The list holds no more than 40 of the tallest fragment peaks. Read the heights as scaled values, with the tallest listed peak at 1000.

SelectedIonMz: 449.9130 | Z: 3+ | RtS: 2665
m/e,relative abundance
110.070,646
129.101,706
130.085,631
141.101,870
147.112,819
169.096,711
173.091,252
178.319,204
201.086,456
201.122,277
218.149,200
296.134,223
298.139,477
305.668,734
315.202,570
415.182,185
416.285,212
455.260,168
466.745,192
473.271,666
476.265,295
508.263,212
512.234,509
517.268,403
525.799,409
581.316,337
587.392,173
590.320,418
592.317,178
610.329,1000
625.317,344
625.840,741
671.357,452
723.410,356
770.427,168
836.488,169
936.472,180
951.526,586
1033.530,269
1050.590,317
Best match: PAEVDLLHGTPAK (confidence 0.99)
Elemental formula: C60H98N16O19; Calculated mass: 1346.7194 Da; Precursor error: -1.7 ppm; Precursor neutral mass: 1346.717 Da; Order not fixed by the main ion series: none
Annotation:
147.112 → y1 +K
218.149 → y2 +A
315.202 → y3 +P
473.271 → y5 +GT
610.329 → y6 +H
305.668 → y6 2+
723.410 → y7 +L
951.526 → y9 +DL
476.265 → y9 2+
1050.590 → y10 +V
525.799 → y10 2+
590.320 → y11 2+ +E
625.840 → y12 2+ +A
169.096 → b2 +PA
298.139 → b3 +E
512.234 → b5 +VD
625.317 → b6 +L
466.745 → b9 2+ +LHG
1033.530 → b10 +T
517.268 → b10 2+
129.101 → y1-H2O
130.085 → y1-NH3
201.122 → y2-NH3
455.260 → y5-H2O
592.317 → y6-H2O
581.316 → y11-H2O 2+
508.263 → b10-H2O 2+
141.101 → a2
173.091 → int(AE-CO)
201.086 → int(AE)
296.134 → int(HGT)
415.182 → int(AEVD)
110.070 → imm. H

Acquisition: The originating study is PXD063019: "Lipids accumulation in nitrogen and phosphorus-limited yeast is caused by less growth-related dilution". Species in the dataset: Yarrowia lipolytica and Rhodotorula toruloides. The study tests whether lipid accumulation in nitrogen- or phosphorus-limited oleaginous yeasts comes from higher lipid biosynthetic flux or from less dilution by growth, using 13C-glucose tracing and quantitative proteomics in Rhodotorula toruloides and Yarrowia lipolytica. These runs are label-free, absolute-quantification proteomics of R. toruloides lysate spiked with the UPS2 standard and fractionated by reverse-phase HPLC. Recorded for this sample: strain: IFO0880; material: cells; method: label-free data-dependent acquisition, Orbitrap Fusion Lumos. Protein cleavage by trypsin. Ions fragmented via HCD.